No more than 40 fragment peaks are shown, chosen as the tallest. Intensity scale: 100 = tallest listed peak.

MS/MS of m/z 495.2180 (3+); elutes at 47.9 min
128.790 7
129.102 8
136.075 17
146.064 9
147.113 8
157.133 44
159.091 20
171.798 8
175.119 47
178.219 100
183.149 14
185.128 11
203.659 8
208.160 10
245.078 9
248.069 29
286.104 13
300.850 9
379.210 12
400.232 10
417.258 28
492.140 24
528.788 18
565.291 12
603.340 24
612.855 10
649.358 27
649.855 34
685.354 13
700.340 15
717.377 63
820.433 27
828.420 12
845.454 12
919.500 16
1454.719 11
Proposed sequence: SC[Carbamidomethyl]EDFQNWK[GG]R 99%
Elemental formula: C62H90N20O21S | Monoisotopic mass: 1482.6310 Da | Precursor mass error: +0.8 ppm | Explained intensity: 39% | Cleavages seen: 7 of 9 | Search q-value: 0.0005 | Source protein: E3 ubiquitin-protein ligase RNF31 (RNF31, Q96EP0) | Species: Homo sapiens | Order not shown by the fragments: S1-C2, E3-D4
Identified fragments: y4 (717.377), y1 (175.119), b2 (248.069), y2 (417.258), y3 (603.340), b4 (492.140), imm(W) (159.091), y4-NH3 (700.340), y5-NH3 (828.420), y5 (845.454), y2-NH3 (400.232)

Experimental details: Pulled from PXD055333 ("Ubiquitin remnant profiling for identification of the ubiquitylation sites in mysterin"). The sample was prepared from Homo sapiens. Recorded for this sample: strain: HEK293T; material: cells; genotype: mysterin RING finger and RZ finger mutant (H4014N/H4509A) overexpression; extract: K-ε-GG ubiquitin remnant peptide enrichment. Proteins were cut into peptides with trypsin. Recorded with HCD fragmentation (instrument: Orbitrap Fusion Lumos).